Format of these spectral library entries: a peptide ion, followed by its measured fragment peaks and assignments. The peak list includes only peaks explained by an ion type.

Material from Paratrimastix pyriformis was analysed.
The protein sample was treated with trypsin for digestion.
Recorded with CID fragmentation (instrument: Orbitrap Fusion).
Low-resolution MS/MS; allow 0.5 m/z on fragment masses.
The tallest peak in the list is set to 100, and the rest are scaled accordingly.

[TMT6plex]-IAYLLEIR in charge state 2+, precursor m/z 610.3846
175.2 / 4 y1
271.3 / 5 y2-NH3
288.3 / 62 y2
315.4 / 7 a1
343.3 / 11 b1
414.3 / 8 b2
417.3 / 1 y3
530.3 / 2 y4
549.4 / 2 a3
577.4 / 10 b3
601.3 / 6 prec-H2O 2+
643.4 / 4 y5
690.4 / 21 b4
803.5 / 22 b5
804.7 / 1 b5 M+1
806.5 / 9 y6
877.6 / 29 y7
904.7 / 5 a6
932.6 / 100 b6
1045.7 / 9 b7
How sure: high, 99%